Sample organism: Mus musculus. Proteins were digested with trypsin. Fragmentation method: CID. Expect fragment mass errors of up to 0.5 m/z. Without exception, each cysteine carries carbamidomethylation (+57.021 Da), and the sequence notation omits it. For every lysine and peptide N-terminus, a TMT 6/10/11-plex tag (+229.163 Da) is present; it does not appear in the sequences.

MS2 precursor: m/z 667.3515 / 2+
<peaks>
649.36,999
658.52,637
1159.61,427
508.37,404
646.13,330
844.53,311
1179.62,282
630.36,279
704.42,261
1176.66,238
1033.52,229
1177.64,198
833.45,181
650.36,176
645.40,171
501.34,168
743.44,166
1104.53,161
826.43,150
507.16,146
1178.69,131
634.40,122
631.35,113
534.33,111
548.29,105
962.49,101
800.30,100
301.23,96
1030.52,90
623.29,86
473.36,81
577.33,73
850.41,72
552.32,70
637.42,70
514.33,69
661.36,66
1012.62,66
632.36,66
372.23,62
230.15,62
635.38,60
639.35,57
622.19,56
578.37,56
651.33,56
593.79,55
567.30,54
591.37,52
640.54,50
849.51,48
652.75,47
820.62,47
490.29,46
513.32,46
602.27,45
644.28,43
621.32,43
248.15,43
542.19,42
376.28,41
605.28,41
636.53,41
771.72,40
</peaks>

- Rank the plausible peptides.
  {"AAEELTWER": "99%"}

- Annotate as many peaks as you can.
  490.29 = y3 | 591.37 = y4 | 704.42 = y5 | 833.45 = y6 | 962.49 = y7 | 1033.52 = y8 | 301.23 = b1 | 372.23 = b2 | 501.34 = b3 | 630.36 = b4 | 743.44 = b5 | 844.53 = b6 | 1030.52 = b7 | 1159.61 = b8 | 508.37 = y8-H2O++ | 826.43 = b6-H2O | 1012.62 = b7-H2O | 473.36 = a3 | 658.52 = p-H2O++ | 631.35 = b4 isotope